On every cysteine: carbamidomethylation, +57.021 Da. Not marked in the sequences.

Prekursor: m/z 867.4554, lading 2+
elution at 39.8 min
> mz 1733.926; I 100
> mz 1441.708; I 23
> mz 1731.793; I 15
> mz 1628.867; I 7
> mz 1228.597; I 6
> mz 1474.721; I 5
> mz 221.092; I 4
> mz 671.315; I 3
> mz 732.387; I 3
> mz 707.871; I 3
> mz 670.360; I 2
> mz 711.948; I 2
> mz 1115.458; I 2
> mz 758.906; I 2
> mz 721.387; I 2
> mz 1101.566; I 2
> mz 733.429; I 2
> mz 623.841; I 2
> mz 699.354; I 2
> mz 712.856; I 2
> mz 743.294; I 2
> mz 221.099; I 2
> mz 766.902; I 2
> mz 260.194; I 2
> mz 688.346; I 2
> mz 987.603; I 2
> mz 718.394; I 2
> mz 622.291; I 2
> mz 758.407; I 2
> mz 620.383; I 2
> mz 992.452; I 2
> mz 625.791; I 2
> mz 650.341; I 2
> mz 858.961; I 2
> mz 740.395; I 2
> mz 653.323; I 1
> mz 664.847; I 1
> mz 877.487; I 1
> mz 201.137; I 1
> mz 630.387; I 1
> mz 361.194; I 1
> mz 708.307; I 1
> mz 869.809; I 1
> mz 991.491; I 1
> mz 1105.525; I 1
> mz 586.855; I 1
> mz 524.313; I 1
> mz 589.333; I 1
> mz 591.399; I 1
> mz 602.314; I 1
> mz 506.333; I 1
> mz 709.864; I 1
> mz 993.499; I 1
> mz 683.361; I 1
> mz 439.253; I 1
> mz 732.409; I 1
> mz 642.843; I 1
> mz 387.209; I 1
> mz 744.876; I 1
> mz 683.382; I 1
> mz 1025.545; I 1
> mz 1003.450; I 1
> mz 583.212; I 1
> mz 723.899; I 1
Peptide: VLSEEERAAENVFIK (0.60)
Neutral mass: 1732.896 Da
Peak annotations: 260.194 [y2+], 506.333 [y4+], 620.383 [y5+], 732.387 [y6-NH3+], 1228.597 [b11+], 1474.721 [b13+]

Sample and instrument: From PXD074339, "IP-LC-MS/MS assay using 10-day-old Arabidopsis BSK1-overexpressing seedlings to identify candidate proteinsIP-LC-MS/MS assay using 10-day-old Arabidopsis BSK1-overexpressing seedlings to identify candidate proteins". Source species: Arabidopsis thaliana. Conditions of this sample: material: seedlings; time: 10 days; extract: anti-GFP immunoprecipitation. The sample was digested using trypsin. Acquisition: CID on timsTOF Pro.